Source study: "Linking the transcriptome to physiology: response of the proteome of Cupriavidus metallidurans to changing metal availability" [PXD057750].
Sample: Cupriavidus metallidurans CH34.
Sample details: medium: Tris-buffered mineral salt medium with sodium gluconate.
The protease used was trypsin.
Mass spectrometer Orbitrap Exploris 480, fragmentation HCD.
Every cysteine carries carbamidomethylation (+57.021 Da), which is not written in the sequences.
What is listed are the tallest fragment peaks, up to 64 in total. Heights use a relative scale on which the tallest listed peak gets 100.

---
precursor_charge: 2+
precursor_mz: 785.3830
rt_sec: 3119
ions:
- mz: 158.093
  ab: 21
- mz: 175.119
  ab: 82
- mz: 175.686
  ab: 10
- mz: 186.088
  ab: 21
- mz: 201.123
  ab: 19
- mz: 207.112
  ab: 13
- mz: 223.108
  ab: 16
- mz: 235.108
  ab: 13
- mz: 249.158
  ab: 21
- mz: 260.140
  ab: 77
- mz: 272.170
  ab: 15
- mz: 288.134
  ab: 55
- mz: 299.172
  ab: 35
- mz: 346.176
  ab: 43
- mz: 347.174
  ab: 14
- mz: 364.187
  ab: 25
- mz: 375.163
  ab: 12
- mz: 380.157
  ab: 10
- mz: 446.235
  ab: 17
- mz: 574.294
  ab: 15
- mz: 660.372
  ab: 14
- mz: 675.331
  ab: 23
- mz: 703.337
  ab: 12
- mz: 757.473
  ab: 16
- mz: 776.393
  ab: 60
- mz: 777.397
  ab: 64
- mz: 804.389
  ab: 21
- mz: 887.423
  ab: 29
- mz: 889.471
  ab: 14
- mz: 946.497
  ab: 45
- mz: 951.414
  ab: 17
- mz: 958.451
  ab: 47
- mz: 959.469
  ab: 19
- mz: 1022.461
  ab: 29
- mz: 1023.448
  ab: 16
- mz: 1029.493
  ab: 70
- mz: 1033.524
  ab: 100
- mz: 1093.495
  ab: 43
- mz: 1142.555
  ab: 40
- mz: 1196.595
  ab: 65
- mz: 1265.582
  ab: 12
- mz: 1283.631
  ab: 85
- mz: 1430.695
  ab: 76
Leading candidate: LSYIAAM[+15.9949]TEQAAER (0.99)
Modified residues: oxidation on M7 | Formula: C66H108N18O24S | Error: +0.6 ppm | Bond coverage: 10 of 13 | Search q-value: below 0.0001 | Precursor neutral mass: 1568.751 Da | Order not shown by the fragments: L1-S2, A11-E13
Peak labels: 158.093 y1-NH3; 175.119 y1; 201.123 b2; 346.176 b3-H2O; 364.187 b3; 446.235 y4; 574.294 y5; 703.337 y6; 804.389 y7; 887.423 y8-CH4SO; 951.414 y8; 1022.461 y9; 1029.493 y10-CH4SO; 1093.495 y10